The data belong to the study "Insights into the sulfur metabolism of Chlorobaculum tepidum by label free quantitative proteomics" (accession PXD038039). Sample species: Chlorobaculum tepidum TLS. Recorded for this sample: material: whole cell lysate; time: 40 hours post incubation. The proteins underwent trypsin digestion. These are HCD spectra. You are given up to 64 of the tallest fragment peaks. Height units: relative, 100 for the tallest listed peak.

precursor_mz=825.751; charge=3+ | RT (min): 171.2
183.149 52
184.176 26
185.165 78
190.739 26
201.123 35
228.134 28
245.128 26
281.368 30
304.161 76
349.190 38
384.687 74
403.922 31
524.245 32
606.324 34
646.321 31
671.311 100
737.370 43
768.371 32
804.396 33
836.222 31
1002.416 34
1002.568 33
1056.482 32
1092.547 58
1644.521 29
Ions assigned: 201.123 y2-NH3 | 228.134 int. VGA | 245.128 int. FP | 349.190 y3 | 384.687 b7^2 | 524.245 b5 | 606.324 y6 | 671.311 b6 | 737.370 y7 | 768.371 b7 | 804.396 b17-H2O^2 | 1092.547 y11
Assignment: GTHIDFPISSVGATGNALMASVMAK
Reliability: 0.90
Calculated mass: 2474.2298 Da | Intensity explained: 51% | Backbone bonds with an ion: 7 of 24 | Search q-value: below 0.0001 | Protein: UDP-N-acetylglucosamine 1-carboxyvinyltransferase (murA, Q8KEX7) | Residues: 156-180